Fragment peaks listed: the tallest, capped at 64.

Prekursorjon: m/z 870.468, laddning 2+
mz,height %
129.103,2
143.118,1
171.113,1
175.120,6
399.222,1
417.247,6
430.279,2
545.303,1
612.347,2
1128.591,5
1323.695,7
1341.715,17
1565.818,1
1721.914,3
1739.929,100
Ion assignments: 175.120 [y1 +R], 417.247 [y3 +IE], 1128.591 [y10], 1341.715 [y12 +GR], 171.113 [b2 +AV], 399.222 [b4 +LD], 612.347 [b6 +GR], 1323.695 [b13], 1565.818 [b15 +IE], 143.118 [a2], 1739.929 [precursor]
Possible identities:
1. AVLDGRPTEVVADIER [highly likely]
Modifications: none
Formula: C74H126N22O26
Intensity explained: 95%
Cleavages seen: 5 of 15
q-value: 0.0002
From protein: Erythronolide synthase, modules 1 and 2 (eryA4, A0ABY3YT70)
Location: 9240-9255
Organism: Streptomyces rimosus
Stretches of unproven order: A1-V2, L3-D4, G5-R6, P7-D13, I14-E15

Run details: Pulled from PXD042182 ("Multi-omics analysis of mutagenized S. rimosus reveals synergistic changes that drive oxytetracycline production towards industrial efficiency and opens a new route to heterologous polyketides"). The biological material was derived from Streptomyces rimosus subsp. rimosus. Sample details: material: cells. Peptides were generated by digestion with trypsin. Instrument of acquisition: Q Exactive HF. The peak lists were processed by MaxQuant, which moves fragments of known charge to their 1+ m/z.